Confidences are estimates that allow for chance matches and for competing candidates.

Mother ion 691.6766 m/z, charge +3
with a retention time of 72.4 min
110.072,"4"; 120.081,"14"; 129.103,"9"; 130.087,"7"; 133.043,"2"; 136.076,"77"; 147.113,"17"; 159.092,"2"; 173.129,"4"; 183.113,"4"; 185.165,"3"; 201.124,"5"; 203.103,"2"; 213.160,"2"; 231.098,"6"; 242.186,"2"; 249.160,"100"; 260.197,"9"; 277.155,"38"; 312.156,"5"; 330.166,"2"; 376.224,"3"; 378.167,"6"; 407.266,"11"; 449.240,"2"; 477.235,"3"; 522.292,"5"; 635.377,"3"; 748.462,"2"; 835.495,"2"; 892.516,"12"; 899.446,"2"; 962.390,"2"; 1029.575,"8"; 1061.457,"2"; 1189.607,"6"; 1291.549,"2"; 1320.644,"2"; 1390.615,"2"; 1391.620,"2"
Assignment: YIVTEFMC(cam)HGSLLDFLK
Estimated confidence: 99%
Mods: carbamidomethylation on C8
Precursor mass error: -1.5 ppm
Neutral mass: 2072.008 Da
Order not shown by the fragments: Y1-I2, T4-F6
Identified fragments:
- 147.113: y1
- 260.197: y2
- 407.266: y3
- 522.292: y4
- 635.377: y5
- 748.462: y6
- 835.495: y7
- 892.516: y8
- 1029.575: y9
- 1189.607: y10
- 1320.644: y11
- 277.155: b2
- 376.224: b3
- 129.103: y1-18
- 130.087: y1-17
- 242.186: y2-18
- 249.160: a2
- 173.129: internal VT-28
- 183.113: internal VT-18
- 185.165: internal IV-28
- 201.124: internal VT
- 203.103: internal TE-28
- 213.160: internal IV
- 231.098: internal TE
- 312.156: internal VTE-18
- 330.166: internal VTE
- 378.167: internal TEF
- 477.235: internal VTEF
- 110.072: immonium H
- 120.081: immonium F
- 133.043: immonium C(cam)
- 136.076: immonium Y

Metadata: The sample was obtained from Homo sapiens. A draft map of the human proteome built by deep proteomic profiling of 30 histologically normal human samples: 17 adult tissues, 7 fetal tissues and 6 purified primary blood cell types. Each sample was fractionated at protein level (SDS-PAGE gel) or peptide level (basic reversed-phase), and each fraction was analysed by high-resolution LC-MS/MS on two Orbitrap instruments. Experimental condition: clinical group: histologically normal; time: adult; material: monocytes; extract: basic reversed-phase peptide fractionation; method: basic reversed-phase fractionation, LTQ Orbitrap Velos; fraction: 03. Which fragmentation method? HCD.